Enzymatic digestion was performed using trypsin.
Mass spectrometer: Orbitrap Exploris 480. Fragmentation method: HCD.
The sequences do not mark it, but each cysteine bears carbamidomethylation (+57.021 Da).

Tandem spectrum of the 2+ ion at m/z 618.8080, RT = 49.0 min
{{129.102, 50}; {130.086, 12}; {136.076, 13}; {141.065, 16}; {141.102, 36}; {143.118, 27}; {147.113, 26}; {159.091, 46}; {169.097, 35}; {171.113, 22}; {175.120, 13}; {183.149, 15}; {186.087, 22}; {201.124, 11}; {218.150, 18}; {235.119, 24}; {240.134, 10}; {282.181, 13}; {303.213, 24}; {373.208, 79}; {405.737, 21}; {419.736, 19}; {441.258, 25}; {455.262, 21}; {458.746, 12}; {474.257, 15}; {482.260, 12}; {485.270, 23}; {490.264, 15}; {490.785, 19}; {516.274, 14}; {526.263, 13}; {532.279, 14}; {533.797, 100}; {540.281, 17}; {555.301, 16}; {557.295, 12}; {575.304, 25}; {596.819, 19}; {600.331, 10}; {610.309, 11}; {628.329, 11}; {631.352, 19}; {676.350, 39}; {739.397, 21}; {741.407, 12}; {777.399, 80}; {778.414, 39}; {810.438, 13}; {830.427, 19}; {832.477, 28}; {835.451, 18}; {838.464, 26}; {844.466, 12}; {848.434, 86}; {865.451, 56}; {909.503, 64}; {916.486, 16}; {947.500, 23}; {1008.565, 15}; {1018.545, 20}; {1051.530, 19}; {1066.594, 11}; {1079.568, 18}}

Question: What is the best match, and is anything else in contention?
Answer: ANWSFVNDKR [99%]

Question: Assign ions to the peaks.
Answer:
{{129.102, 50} [unknown]; {130.086, 12} [unknown]; {136.076, 13} [unknown]; {141.065, 16} [unknown]; {141.102, 36} [unknown]; {143.118, 27} [unknown]; {147.113, 26} [unknown]; {159.091, 46} [imm W]; {169.097, 35} [unknown]; {171.113, 22} [unknown]; {175.120, 13} [y1]; {183.149, 15} [unknown]; {186.087, 22} [b2]; {201.124, 11} [unknown]; {218.150, 18} [unknown]; {235.119, 24} [unknown]; {240.134, 10} [unknown]; {282.181, 13} [unknown]; {303.213, 24} [y2]; {373.208, 79} [unknown]; {405.737, 21} [unknown]; {419.736, 19} [unknown]; {441.258, 25} [unknown]; {455.262, 21} [unknown]; {458.746, 12} [unknown]; {474.257, 15} [unknown]; {482.260, 12} [unknown]; {485.270, 23} [unknown]; {490.264, 15} [unknown]; {490.785, 19} [unknown]; {516.274, 14} [unknown]; {526.263, 13} [y8 2+]; {532.279, 14} [y4]; {533.797, 100} [unknown]; {540.281, 17} [unknown]; {555.301, 16} [unknown]; {557.295, 12} [unknown]; {575.304, 25} [unknown]; {596.819, 19} [unknown]; {600.331, 10} [unknown]; {610.309, 11} [unknown]; {628.329, 11} [unknown]; {631.352, 19} [y5]; {676.350, 39} [unknown]; {739.397, 21} [unknown]; {741.407, 12} [unknown]; {777.399, 80} [unknown]; {778.414, 39} [y6]; {810.438, 13} [unknown]; {830.427, 19} [unknown]; {832.477, 28} [unknown]; {835.451, 18} [unknown]; {838.464, 26} [unknown]; {844.466, 12} [unknown]; {848.434, 86} [unknown]; {865.451, 56} [y7]; {909.503, 64} [unknown]; {916.486, 16} [unknown]; {947.500, 23} [unknown]; {1008.565, 15} [unknown]; {1018.545, 20} [unknown]; {1051.530, 19} [y8]; {1066.594, 11} [unknown]; {1079.568, 18} [unknown]}
Probable second peptide in the scan: APIAEKEVAVATTTTPEK/3 at m/z 619.34, with 147.113 y1 | 169.097 b2 | 282.181 b3 | 373.208 y3 | 474.257 y4 | 482.260 b5 | 575.304 y5 | 676.350 y6 | 739.397 b7 | 777.399 y7 | 838.464 b8 | 848.434 y8 | 909.503 b9 | 947.500 y9 | 1008.565 b10 | 1018.545 y10